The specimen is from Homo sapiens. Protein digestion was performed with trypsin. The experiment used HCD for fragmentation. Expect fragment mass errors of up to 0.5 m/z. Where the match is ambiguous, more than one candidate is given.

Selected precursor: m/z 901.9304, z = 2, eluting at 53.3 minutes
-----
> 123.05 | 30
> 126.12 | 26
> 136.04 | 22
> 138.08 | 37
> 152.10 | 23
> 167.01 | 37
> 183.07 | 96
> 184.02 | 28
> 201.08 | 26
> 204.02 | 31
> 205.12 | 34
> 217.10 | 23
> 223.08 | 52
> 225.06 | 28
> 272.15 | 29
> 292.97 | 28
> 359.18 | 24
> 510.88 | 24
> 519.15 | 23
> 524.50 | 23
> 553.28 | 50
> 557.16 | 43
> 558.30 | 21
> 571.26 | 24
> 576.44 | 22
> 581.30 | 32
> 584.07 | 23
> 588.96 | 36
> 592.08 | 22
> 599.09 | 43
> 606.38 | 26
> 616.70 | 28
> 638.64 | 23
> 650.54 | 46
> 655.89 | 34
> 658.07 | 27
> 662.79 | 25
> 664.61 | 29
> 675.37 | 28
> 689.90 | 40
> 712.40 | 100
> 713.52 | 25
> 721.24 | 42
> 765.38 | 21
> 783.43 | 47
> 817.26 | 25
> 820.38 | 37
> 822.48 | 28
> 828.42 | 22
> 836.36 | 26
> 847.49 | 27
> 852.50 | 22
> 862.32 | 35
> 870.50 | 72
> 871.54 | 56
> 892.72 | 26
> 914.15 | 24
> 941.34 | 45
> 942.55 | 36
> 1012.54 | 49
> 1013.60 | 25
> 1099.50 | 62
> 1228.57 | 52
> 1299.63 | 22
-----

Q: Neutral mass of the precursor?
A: The expression (m/z − 1.00728) × 2 evaluates to 1801.846 Da.

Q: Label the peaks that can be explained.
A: y2 +PR = 272.15, y3 +S = 359.18, y7 = 712.40, y8 +A = 783.43, y9 +S = 870.50, y10 +A = 941.34, y11 +A = 1012.54, y12 +S = 1099.50, y13 +E = 1228.57, y14 +A = 1299.63, y14++ = 650.54, b2 +SE = 217.10, b9 = 862.32, y8-H2O = 765.38, y9-H2O = 852.50, b6-H2O = 557.16, b6-H2O isotope = 558.30, y7 isotope = 713.52, y11 isotope = 1013.60

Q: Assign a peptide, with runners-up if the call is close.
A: SELSSAESAASAPQGASPR
Confidence in the match: near certain, 99%

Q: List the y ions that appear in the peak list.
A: y2, y3, y7, y8, y9, y10, y11, y12, y13 and y14.

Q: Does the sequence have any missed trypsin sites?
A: There are none.

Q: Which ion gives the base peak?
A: You are looking at y7 at m/z 712.40, which corresponds to the last 7 residues (PQGASPR), charge 1+.